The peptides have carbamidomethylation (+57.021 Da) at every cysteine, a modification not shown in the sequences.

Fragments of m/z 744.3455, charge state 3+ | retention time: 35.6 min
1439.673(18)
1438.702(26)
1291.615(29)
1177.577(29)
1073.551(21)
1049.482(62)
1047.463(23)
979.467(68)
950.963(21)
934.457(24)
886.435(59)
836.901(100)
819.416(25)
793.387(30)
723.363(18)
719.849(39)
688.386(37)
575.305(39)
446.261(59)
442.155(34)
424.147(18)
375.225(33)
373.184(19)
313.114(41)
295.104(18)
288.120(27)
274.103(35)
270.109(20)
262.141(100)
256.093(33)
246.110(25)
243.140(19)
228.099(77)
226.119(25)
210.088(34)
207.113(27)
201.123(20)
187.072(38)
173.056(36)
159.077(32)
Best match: DGTGEVSFFNKDDMLEAIDK
Estimated confidence: 99%
Mods: none | Explained intensity: 75% | Observed mass: 2230.015 Da | Order not shown by the fragments: D1-G2, D13-M14, D19-K20
Fragment ions: 159.077 (int. GT); 173.056 (b2); 187.072 (int. GE); 246.110 (a3); 256.093 (b3-H2O); 262.141 (y2); 270.109 (int. TGE-H2O); 274.103 (b3); 288.120 (int. TGE); 313.114 (b4-H2O); 375.225 (y3); 442.155 (b5-H2O); 446.261 (y4); 575.305 (y5); 688.386 (y6); 719.849 (y12^2); 793.387 (y13^2); 836.901 (y14^2); 886.435 (y15^2); 934.457 (y8); 950.963 (y16^2); 979.467 (y17^2); 1049.482 (y9); 1177.577 (y10); 1291.615 (y11); 1438.702 (y12)

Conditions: Recorded for this sample: organism: Plasmodium falciparum; strain: NF54; extract: streptavidin pull-down of biotinylated proteins; method: nanoLC-MS/MS Orbitrap Exploris 480 DDA positive mode. Digested with trypsin. Fragmentation: HCD.